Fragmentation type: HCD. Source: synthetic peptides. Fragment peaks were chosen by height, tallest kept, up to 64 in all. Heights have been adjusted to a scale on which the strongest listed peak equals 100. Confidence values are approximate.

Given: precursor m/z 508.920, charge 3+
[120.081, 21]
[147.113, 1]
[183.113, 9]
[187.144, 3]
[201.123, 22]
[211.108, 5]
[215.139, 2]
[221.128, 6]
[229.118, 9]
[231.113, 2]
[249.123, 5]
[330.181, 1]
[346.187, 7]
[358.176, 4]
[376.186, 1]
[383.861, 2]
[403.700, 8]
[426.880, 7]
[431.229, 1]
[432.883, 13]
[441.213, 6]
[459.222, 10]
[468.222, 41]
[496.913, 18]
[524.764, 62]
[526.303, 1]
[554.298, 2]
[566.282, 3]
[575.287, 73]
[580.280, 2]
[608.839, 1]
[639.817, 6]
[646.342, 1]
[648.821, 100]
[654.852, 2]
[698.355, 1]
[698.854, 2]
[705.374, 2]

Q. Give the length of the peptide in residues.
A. 12 amino acid residues.

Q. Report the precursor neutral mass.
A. Using (m/z − 1.00728) × 3, the mass is 1523.738 Da.

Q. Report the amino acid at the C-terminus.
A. Residue: arginine (R).

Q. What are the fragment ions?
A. y5++ 346.187 | y6++ +D 403.700 | y7++ +E 468.222 | y8++ +L 524.764 | y9++ +T 575.287 | y9+++ 383.861 | y10++ +F 648.821 | y10+++ 432.883 | y11++ +V 698.355 | b2 +EV 229.118 | b3 +F 376.186 | y9-H2O++ 566.282 | y10-H2O++ 639.817 | b2-H2O 211.108 | b3-H2O 358.176 | b4-H2O 459.222 | a2 201.123 | int TL-CO 187.144 | int TL 215.139 | int FT-CO 221.128 | int FT-H2O 231.113 | int FT 249.123 | Imm-F 120.081 | y11++ 13C 698.854

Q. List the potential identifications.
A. EVFTLEDC[Carbamidomethyl]LRSR (firm, 99%)